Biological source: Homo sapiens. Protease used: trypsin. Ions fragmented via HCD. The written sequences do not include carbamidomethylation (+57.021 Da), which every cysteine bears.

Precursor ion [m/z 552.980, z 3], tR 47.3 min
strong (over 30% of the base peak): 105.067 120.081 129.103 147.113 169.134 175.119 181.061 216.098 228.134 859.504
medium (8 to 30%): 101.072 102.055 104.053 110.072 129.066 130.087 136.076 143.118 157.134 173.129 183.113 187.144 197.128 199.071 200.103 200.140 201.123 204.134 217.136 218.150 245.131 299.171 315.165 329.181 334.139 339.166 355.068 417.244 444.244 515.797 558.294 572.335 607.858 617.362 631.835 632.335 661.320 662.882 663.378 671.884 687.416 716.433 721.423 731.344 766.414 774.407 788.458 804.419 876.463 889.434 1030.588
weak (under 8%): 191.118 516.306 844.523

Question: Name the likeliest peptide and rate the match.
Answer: SQVQAIGEKVSLAQAK
Assignment confidence: 99%

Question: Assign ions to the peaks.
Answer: 101.072 -> Imm-Q, 102.055 -> Imm-E, 129.103 -> y1-H2O, 130.087 -> y1-NH3, 147.113 -> y1, 199.071 -> b2-NH3, 200.140 -> y2-H2O, 201.123 -> y2-NH3, 216.098 -> b2, 218.150 -> y2, 299.171 -> int. VQA, 315.165 -> b3, 329.181 -> y3-NH3, 417.244 -> y4, 444.244 -> int. EKVS, 515.797 -> y10²⁺, 572.335 -> y11²⁺, 607.858 -> y12²⁺, 617.362 -> y6, 662.882 -> y13-H2O²⁺, 663.378 -> y13-NH3²⁺, 671.884 -> y13²⁺, 716.433 -> y7, 721.423 -> y14²⁺, 844.523 -> y8, 1030.588 -> y10

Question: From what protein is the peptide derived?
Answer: WASH complex subunit 1 (WASHC1, A8K0Z3), residues 60 to 75; it is shared, with other genes numbering 4.

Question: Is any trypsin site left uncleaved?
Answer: Missed sites: 1, after K9.

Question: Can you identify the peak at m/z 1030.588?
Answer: m/z 1030.588 is due to y10, that is, the last 10 residues (GEKVSLAQAK), charge 1+.